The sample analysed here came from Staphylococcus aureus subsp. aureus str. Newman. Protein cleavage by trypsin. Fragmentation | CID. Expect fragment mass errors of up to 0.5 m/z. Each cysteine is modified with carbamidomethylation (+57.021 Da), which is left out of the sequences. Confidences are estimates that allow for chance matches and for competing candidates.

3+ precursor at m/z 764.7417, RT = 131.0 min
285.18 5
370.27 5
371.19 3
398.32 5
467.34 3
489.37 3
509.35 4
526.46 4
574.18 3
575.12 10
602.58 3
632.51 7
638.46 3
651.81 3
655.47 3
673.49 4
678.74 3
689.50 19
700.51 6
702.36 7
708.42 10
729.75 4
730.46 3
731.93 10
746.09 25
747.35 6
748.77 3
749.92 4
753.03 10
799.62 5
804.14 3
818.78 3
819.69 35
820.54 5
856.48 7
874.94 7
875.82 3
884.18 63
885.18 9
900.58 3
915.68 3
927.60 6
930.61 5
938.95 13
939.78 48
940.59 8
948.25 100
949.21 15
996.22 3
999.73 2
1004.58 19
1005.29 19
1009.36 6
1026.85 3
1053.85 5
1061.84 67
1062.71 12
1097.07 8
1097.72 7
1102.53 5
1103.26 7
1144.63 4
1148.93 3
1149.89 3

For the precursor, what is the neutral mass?
Using (m/z − 1.00728) × 3, the mass is 2291.203 Da.

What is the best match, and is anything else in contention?
VANIQEFLNDPLEIEEFK[+8.0142]K[+8.0142]
Chance of being right: 99%

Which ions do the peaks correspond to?
- 285.18: b3
- 398.32: b4
- 575.12: y9^2
- 655.47: b6
- 689.50: y11^2
- 708.42: y17^3
- 731.93: y18^3
- 746.09: y12^2
- 819.69: y13^2
- 884.18: y14^2
- 915.68: b8
- 938.95: y15-18^2
- 948.25: y15^2
- 1004.58: y16^2
- 1061.84: y17^2
- 1097.07: y18^2
- 1144.63: b10

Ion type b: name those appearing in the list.
b3, b4, b6, b8 and b10.